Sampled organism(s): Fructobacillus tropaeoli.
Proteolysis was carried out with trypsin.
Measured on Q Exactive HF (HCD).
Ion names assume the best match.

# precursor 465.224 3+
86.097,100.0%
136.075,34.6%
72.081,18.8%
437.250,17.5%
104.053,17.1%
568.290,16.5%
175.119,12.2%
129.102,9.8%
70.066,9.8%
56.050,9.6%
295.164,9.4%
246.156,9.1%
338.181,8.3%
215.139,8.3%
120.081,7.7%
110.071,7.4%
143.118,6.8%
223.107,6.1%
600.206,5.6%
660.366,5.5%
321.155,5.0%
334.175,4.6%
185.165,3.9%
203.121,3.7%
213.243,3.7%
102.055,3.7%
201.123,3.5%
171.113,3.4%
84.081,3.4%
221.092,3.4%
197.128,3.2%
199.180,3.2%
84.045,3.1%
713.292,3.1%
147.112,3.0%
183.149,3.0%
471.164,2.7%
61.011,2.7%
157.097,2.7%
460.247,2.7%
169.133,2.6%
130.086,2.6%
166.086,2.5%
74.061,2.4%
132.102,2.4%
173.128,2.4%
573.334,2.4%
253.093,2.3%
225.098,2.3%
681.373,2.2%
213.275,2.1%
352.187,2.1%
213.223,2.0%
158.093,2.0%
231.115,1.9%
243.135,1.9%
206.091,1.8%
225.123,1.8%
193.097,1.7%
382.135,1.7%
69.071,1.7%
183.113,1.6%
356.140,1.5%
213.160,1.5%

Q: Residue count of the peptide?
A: 11 residues.

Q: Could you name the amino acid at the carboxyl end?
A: Arginine [R].

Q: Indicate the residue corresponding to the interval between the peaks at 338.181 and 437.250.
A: That is a gap of 99.069, so it matches valine (V) (residue mass 99.068).

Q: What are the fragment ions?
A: Imm-V (72.08); Imm-E-H2O (84.05); Imm-L/I (86.10); Imm-E (102.06); Imm-M (104.05); Imm-H (110.07); Imm-Y (136.08); y1-NH3+ (158.09); y1+ (175.12); internal MV-CO (203.12); internal EL-CO (215.14); internal SH (225.10); internal EL-H2O (225.12); internal MV (231.12); internal EL (243.14); internal HD (253.09); y2-NH3+ (321.16); y2+ (338.18); b3+ (356.14); internal HDE (382.14); y3+ (437.25); b4+ (471.16); y4+ (568.29); b5+ (600.21); y5+ (681.37); b6+ (713.29)

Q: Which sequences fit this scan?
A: MSHDELLMVYR - almost certain, 99%

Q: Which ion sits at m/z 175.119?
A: The ion y1+ accounts for m/z 175.119: the last residue (R), charge 1+.